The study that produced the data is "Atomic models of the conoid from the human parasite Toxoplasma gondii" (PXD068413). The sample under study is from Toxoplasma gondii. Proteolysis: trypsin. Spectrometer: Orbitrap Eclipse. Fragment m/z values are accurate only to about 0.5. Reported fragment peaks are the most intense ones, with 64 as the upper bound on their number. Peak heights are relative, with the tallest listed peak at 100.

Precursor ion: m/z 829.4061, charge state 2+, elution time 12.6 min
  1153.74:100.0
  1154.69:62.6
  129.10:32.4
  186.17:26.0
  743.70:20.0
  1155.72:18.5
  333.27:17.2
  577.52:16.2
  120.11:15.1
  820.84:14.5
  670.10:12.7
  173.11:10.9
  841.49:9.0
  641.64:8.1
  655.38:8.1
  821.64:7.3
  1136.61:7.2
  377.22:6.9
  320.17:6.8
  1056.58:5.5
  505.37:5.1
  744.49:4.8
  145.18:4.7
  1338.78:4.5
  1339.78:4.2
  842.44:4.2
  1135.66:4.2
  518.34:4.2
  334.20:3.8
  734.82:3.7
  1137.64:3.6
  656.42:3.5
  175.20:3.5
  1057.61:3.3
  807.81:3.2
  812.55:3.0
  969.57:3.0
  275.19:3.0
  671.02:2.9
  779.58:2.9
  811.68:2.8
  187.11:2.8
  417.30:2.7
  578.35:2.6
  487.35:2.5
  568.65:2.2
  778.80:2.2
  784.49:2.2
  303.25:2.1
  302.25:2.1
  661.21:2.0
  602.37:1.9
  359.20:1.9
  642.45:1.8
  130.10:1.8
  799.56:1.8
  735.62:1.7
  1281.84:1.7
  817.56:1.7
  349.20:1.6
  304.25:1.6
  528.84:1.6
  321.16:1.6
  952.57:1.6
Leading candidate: TAFGKPSQGEHTNQR
Posterior probability: 99%
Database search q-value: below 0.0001; Taxon: Toxoplasma gondii; Stretches of unproven order: T1-A2
Peak assignments:
y10	1153.74
y10 isotope	1154.69
y13++	743.70
y10++	577.52
immonium F	120.11
y12++	670.10
b2	173.11
y7	841.49
y11++	641.64
y5	655.38
y10-NH3	1136.61
b4	377.22
b3	320.17
y9	1056.58
b5	505.37
a2	145.18
y7 isotope	842.44
y10-H2O	1135.66
y4	518.34
y10-NH3 isotope	1137.64
y5 isotope	656.42
y1	175.20
y9 isotope	1057.61
y8	969.57
y3	417.30
b5-H2O	487.35
y6	784.49
y2	303.25
b3-H2O	302.25
b6	602.37
b4-H2O	359.20
b8-H2O	799.56
b8	817.56